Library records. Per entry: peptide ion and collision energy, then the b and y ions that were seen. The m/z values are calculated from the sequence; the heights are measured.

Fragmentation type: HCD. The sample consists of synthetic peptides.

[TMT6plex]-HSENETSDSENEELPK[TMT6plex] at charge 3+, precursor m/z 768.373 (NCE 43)
pic 227.634 / 1 = b_2++
pic 237.168 / 7 = y_2++
pic 292.156 / 2 = b_3++
pic 349.177 / 11 = b_4++
pic 367.229 / 18 = b_1
pic 376.276 / 31 = y_1
pic 413.698 / 12 = b_5++
pic 454.261 / 8 = b_2
pic 464.222 / 6 = b_6++
pic 473.328 / 100 = y_2
pic 565.252 / 4 = b_8++
pic 583.304 / 13 = b_3
pic 586.413 / 8 = y_3
pic 697.347 / 11 = b_4
pic 715.455 / 4 = y_4
pic 826.389 / 11 = b_5
pic 927.437 / 4 = b_6
pic 1129.496 / 5 = b_8

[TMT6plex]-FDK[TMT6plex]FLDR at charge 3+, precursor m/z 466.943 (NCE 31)
pic 175.119 / 65 = y_1
pic 290.146 / 1 = y_2
pic 377.239 / 3 = b_1
pic 403.230 / 2 = y_3
pic 425.265 / 11 = b_3++
pic 454.282 / 21 = y_5++
pic 492.266 / 16 = b_2
pic 498.800 / 19 = b_4++
pic 511.795 / 5 = y_6++
pic 550.298 / 2 = y_4
pic 555.342 / 16 = b_5++
pic 612.855 / 100 = b_6++

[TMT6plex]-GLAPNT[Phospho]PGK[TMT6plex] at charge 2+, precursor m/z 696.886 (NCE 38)
pic 287.192 / 11 = b_1
pic 376.276 / 28 = y_1
pic 400.276 / 40 = b_2
pic 433.297 / 5 = y_2
pic 471.313 / 74 = b_3
pic 530.350 / 100 = y_3
pic 568.366 / 3 = b_4
pic 682.409 / 14 = b_5
pic 922.460 / 3 = y_6

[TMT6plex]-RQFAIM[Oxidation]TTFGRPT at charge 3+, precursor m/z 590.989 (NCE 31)
pic 120.066 / 18 = y_1
pic 193.639 / 9 = b_1++
pic 217.118 / 94 = y_2
pic 257.669 / 15 = b_2++
pic 331.203 / 9 = b_3++
pic 366.721 / 55 = b_4++
pic 386.271 / 12 = b_1
pic 423.263 / 73 = b_5++
pic 430.241 / 39 = y_4
pic 496.781 / 61 = b_6++
pic 514.330 / 12 = b_2
pic 547.305 / 24 = b_7++
pic 577.309 / 82 = y_5
pic 597.829 / 39 = b_8++
pic 671.363 / 15 = b_9++
pic 678.357 / 82 = y_6
pic 699.874 / 12 = b_10++
pic 732.435 / 18 = b_4
pic 779.405 / 100 = y_7
pic 845.519 / 15 = b_5
pic 926.440 / 33 = y_8

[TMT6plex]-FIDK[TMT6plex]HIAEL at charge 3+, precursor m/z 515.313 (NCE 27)
pic 132.102 / 5 = y_1
pic 261.145 / 6 = y_2
pic 332.182 / 7 = y_3
pic 377.239 / 2 = b_1
pic 445.266 / 3 = y_4
pic 470.295 / 11 = y_6++
pic 481.807 / 36 = b_4++
pic 490.323 / 2 = b_2
pic 550.337 / 100 = b_5++
pic 582.325 / 2 = y_5
pic 605.350 / 13 = b_3
pic 606.879 / 31 = b_6++
pic 642.397 / 16 = b_7++
pic 706.919 / 5 = b_8++

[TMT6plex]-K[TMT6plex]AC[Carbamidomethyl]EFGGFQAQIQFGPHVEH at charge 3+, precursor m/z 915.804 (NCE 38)
pic 156.077 / 46 = y_1
pic 285.119 / 10 = y_2
pic 294.218 / 5 = b_1++
pic 329.736 / 5 = b_2++
pic 384.188 / 13 = y_3
pic 409.752 / 11 = b_3++
pic 474.273 / 42 = b_4++
pic 521.247 / 12 = y_4
pic 547.807 / 20 = b_5++
pic 576.318 / 31 = b_6++
pic 587.428 / 16 = b_1
pic 604.829 / 86 = b_7++
pic 618.299 / 17 = y_5
pic 658.465 / 5 = b_2
pic 675.321 / 20 = y_6
pic 678.363 / 53 = b_8++
pic 742.392 / 100 = b_9++
pic 777.911 / 58 = b_10++
pic 818.496 / 4 = b_3
pic 822.389 / 15 = y_7
pic 841.940 / 61 = b_11++
pic 898.482 / 14 = b_12++
pic 947.538 / 11 = b_4
pic 962.511 / 11 = b_13++
pic 1036.045 / 2 = b_14++
pic 1063.532 / 8 = y_9
pic 1064.556 / 6 = b_15++
pic 1094.607 / 6 = b_5
pic 1151.628 / 6 = b_6
pic 1191.591 / 3 = y_10
pic 1208.650 / 11 = b_7
pic 1262.628 / 6 = y_11
pic 1295.667 / 2 = b_19++
pic 1355.718 / 9 = b_8
pic 1483.777 / 5 = b_9
pic 1554.814 / 3 = b_10
pic 1682.872 / 2 = b_11

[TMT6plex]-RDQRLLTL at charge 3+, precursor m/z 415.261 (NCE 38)
pic 132.102 / 100 = y_1
pic 193.639 / 36 = b_1++
pic 233.150 / 77 = y_2
pic 251.153 / 95 = b_2++
pic 315.182 / 23 = b_3++
pic 386.271 / 9 = b_1
pic 393.233 / 64 = b_4++
pic 449.775 / 27 = b_5++
pic 501.298 / 32 = b_2
pic 506.317 / 23 = b_6++
pic 629.357 / 14 = b_3
pic 743.477 / 32 = y_6

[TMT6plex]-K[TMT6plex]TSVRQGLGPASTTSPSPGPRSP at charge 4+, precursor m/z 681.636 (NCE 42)
pic 116.071 / 5 = y_1
pic 203.103 / 3 = y_2
pic 294.218 / 5 = b_1++
pic 305.669 / 38 = y_6++
pic 349.185 / 4 = y_7++
pic 388.258 / 5 = b_3++
pic 397.711 / 6 = y_8++
pic 456.257 / 14 = y_4
pic 462.626 / 15 = b_9+++
pic 494.977 / 25 = b_10+++
pic 513.278 / 38 = y_5
pic 515.842 / 4 = b_5++
pic 518.656 / 40 = b_11+++
pic 547.666 / 31 = b_12+++
pic 579.872 / 4 = b_6++
pic 581.349 / 10 = b_13+++
pic 587.428 / 7 = b_1
pic 608.382 / 9 = b_7++
pic 610.331 / 98 = y_6
pic 664.924 / 12 = b_8++
pic 693.435 / 50 = b_9++
pic 697.363 / 58 = y_7
pic 741.961 / 13 = b_10++
pic 777.480 / 23 = b_11++
pic 794.416 / 100 = y_8
pic 820.996 / 25 = b_12++
pic 871.520 / 18 = b_13++
pic 881.448 / 32 = y_9
pic 922.044 / 11 = b_14++
pic 965.560 / 4 = b_15++
pic 982.495 / 17 = y_10

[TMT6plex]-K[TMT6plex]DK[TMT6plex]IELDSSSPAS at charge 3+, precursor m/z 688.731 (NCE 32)
pic 106.050 / 4 = y_1
pic 177.087 / 7 = y_2
pic 274.140 / 100 = y_3
pic 294.218 / 2 = b_1++
pic 351.731 / 12 = b_2++
pic 361.172 / 11 = y_4
pic 530.360 / 6 = b_3++
pic 586.902 / 8 = b_4++
pic 587.428 / 5 = b_1
pic 651.423 / 19 = b_5++
pic 702.455 / 10 = b_2
pic 707.965 / 7 = b_6++
pic 765.479 / 51 = b_7++
pic 808.995 / 18 = b_8++
pic 852.511 / 29 = b_9++
pic 896.027 / 53 = b_10++
pic 980.072 / 2 = b_12++